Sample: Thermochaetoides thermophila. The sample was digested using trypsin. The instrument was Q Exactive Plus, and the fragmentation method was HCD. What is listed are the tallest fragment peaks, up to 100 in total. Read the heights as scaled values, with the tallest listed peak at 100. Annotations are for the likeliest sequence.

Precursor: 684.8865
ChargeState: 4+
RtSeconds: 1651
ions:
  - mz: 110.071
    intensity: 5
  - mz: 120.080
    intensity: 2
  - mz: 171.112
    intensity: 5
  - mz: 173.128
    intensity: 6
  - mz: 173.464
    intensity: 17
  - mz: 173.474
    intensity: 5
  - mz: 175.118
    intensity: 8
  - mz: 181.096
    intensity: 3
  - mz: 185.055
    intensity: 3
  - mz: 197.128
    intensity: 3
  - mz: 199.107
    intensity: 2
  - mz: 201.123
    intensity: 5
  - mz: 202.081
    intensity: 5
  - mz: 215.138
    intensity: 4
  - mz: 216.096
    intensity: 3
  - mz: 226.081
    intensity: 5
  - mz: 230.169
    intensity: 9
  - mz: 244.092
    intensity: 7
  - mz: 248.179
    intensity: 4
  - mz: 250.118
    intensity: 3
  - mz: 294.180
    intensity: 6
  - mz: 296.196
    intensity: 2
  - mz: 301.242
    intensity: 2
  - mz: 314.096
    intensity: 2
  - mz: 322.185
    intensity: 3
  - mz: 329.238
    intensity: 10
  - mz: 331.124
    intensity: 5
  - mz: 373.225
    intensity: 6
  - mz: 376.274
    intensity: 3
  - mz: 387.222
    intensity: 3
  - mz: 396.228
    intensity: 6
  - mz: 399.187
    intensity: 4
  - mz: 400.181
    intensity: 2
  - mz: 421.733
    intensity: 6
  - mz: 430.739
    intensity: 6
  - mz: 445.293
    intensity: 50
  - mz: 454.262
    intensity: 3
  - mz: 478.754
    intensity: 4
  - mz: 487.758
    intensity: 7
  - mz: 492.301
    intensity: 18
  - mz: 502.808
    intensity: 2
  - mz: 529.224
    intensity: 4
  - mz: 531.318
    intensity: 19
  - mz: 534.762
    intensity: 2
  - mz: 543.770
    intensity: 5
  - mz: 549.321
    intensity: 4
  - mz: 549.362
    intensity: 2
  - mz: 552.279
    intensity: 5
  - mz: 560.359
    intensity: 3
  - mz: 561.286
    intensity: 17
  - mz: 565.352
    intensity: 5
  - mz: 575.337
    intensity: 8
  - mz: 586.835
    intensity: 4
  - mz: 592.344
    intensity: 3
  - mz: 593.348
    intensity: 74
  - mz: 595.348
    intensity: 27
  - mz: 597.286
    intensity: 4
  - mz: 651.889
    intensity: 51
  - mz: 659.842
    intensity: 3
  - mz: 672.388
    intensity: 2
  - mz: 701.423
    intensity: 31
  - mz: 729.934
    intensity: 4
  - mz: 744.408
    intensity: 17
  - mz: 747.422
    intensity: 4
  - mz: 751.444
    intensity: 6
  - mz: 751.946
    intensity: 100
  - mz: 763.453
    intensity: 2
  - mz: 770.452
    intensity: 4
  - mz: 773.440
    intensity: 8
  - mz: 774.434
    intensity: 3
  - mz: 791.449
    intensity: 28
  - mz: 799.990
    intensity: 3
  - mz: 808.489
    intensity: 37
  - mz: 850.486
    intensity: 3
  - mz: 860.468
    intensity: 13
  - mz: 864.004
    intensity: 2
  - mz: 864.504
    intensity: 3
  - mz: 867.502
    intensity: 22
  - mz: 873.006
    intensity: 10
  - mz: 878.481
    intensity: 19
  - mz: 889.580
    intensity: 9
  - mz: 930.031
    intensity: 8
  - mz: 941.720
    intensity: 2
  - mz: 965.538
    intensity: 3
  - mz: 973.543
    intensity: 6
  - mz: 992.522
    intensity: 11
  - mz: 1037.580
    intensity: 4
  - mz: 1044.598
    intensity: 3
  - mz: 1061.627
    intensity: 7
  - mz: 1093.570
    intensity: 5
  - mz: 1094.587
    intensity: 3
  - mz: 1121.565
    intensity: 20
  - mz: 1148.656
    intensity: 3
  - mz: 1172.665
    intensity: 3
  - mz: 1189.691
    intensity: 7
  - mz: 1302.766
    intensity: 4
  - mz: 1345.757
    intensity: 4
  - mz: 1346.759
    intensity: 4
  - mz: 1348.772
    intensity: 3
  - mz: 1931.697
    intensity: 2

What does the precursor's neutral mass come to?
Multiplying (m/z − 1.00728) by 4 gives a neutral mass of 2735.517 Da.

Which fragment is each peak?
175.118 y1 +R, 322.185 y2 +F, 889.580 y5 +K[+229.1629]PI, 445.293 y5++, 502.808 y6++ +D, 1061.627 y7 +G, 531.318 y7++, 1189.691 y8 +Q, 595.348 y8++, 1302.766 y9 +L, 651.889 y9++, 701.423 y10++ +V, 751.946 y11++ +T, 808.489 y12++ +I, 873.006 y13++ +E, 930.031 y14++ +N, 973.543 y15++ +S, 329.238 b1 +[+229.1629]-V, 492.301 b2 +Y, 593.348 b3 +T, 791.449 b5 +PT, 878.481 b6 +S, 992.522 b7 +N, 1121.565 b8 +E, 1044.598 y7-NH3, 1172.665 y8-NH3, 586.835 y8-NH3++, 864.004 y13-H2O++, 864.504 y13-NH3++, 575.337 b3-H2O, 672.388 b4-H2O, 773.440 b5-H2O, 860.468 b6-H2O, 1094.587 b16-NH3++, 301.242 a1, 565.352 a3, 763.453 a5, 850.486 a6, 1093.570 a8, 171.112 internal TP-CO, 173.128 internal TV-CO, 181.096 internal TP-H2O, 197.128 internal IT-H2O, 199.107 internal TP, 201.123 internal TV, 202.081 internal SN, 215.138 internal IT, 216.096 internal NE-CO, 226.081 internal NE-H2O, 244.092 internal NE, 331.124 internal SNE, 400.181 internal PTSN, 529.224 internal PTSNE, 120.080 F immonium, 230.169 tag ion

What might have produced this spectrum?
[+229.1629]-VYTPTSNEITVLQGDK[+229.1629]PIFR (high, 99%)

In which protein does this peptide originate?
Glucose-6-phosphate 1-epimerase (CTHT_0058850, G0SCY8, Chaetomium thermophilum), residues 237 to 256.

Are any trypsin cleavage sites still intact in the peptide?
No missed cleavages.

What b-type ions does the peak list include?
b1, b2, b3, b5, b6, b7 and b8.

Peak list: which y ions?
y1, y2, y5, y6, y7, y8, y9, y10, y11, y12, y13, y14 and y15.